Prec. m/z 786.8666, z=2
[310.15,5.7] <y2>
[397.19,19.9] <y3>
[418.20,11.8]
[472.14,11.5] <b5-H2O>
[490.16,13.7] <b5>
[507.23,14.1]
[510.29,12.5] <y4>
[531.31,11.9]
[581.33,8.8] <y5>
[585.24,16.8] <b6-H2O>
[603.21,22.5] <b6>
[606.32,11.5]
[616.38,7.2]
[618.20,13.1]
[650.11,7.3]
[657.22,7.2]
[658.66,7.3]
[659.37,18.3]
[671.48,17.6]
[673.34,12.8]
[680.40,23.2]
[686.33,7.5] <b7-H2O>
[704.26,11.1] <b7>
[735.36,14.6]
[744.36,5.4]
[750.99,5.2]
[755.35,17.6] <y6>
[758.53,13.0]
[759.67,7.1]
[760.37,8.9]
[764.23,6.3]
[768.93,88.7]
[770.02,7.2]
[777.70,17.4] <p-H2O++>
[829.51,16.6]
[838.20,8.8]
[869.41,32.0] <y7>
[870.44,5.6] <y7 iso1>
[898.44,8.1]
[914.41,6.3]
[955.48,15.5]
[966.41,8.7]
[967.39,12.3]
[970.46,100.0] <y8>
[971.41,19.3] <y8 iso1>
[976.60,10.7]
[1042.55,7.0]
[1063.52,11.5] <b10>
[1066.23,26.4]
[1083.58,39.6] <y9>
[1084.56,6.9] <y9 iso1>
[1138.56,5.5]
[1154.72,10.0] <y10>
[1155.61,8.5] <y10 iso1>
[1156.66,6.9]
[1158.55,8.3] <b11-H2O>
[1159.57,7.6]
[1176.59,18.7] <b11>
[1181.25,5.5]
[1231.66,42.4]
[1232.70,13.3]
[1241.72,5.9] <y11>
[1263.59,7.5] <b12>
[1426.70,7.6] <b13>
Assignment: DTDSAITNC(pam)ALSYK
P(correct): 90%
Modified residues: propionamide on C9
Calculated monoisotopic mass: 1571.7137 Da
Mass error: +3.1 ppm
Matched intensity: 46%
Protein match: Tenascin (TNC, P24821)
Protein positions: 2128-2141
Protein's organism: Homo sapiens
Observed mass: 1571.719 Da
Residues whose order the peaks leave open: D1-D3

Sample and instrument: The material is from Homo sapiens. The study compares the proteome of ruptured (ulcerated) regions of human carotid atherosclerotic plaques with stable plaque tissue from the same specimens, using the PROTOMAP approach. The peptides come from proteins digested with trypsin. The fragments were produced by CID. Fragment masses are of low resolution, good to about 0.5 m/z.